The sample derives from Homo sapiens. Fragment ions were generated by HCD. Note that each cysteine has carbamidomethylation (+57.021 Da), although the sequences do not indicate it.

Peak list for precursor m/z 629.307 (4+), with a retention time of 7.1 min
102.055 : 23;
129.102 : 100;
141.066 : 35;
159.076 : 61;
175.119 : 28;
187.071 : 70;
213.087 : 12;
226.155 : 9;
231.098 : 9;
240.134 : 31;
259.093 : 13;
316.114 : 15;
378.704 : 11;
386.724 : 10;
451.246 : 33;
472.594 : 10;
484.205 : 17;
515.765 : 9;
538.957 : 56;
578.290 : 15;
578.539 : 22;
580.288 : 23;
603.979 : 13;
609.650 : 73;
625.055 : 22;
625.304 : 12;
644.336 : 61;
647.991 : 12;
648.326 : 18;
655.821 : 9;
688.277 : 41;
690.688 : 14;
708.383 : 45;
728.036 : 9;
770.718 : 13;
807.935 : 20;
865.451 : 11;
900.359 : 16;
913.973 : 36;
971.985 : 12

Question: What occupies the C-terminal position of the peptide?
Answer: Arginine (R).

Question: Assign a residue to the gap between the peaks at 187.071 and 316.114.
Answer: The peaks are 129.043 apart, matching glutamate (E) with residue mass 129.043.

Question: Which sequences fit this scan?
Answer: GEEEKDPDAQKKEEERQEALR
How sure: near certain, 99%

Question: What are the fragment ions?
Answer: 609.650 y15+++ | 187.071 b2+ | 159.076 a2+ | 644.336 y10++ | 538.957 y13+++ | 708.383 y11++ | 688.277 b6+ | 913.973 y15++ | 451.246 y7++ | 175.119 y1+ | 102.055 imm(E) | 580.288 y9++ | 625.055 parent-NH3++++ | 807.935 y13++ | 648.326 y16+++ iso1 | 900.359 b8+ | 316.114 b3+ | 690.688 y17+++ | 259.093 internal EE | 625.304 parent-NH3++++ iso1 | 647.991 y16+++ | 213.087 internal DP | 865.451 y14++ | 386.724 y6++ | 472.594 y11+++ | 231.098 internal EE-CO | 515.765 y8++

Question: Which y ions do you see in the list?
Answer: y1, y6, y7, y8, y9, y10, y11, y13, y14, y15, y16 and y17.

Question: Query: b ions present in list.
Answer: b2, b3, b6 and b8.

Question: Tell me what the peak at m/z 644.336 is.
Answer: The peak at m/z 644.336 is y10++: the last 10 residues (KEEERQEALR), charge 2+.

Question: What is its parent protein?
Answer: Complexin-2 (CPLX2, Q6PUV4), residues 22 to 42.